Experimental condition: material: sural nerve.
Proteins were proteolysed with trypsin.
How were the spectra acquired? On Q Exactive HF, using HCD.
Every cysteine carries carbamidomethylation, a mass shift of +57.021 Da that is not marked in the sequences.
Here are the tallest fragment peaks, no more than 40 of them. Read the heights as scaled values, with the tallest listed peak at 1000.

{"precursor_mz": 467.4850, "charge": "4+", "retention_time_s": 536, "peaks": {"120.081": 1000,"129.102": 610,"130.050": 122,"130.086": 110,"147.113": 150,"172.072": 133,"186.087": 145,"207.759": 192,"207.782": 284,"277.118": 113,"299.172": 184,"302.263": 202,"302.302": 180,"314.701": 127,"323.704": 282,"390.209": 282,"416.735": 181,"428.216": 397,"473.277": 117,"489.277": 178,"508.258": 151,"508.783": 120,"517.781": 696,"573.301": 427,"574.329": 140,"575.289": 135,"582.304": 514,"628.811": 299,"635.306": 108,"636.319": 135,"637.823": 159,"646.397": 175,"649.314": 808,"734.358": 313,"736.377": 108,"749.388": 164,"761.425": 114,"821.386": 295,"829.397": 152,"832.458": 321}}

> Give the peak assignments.
147.113	y1 +K
646.397	y5
323.704	y5^2
761.425	y6 +D
832.458	y7 +A
416.735	y7^2
517.781	y9^2 +TT
582.304	y10^2 +E
299.172	b3 +LGQ
428.216	b4 +E
575.289	b5 +F
129.102	y1-H2O
130.086	y1-NH3
314.701	y5-H2O^2
508.783	y9-H2O^2
573.301	y10-H2O^2
637.823	y11-H2O^2
186.087	internal GQ
277.118	internal EF
120.081	imm(F)

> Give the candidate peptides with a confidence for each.
LGQEFEETTADNRKTK [99%]

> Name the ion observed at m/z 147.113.
That's y1 at m/z 147.113, in other words the last residue (K), charge 1+.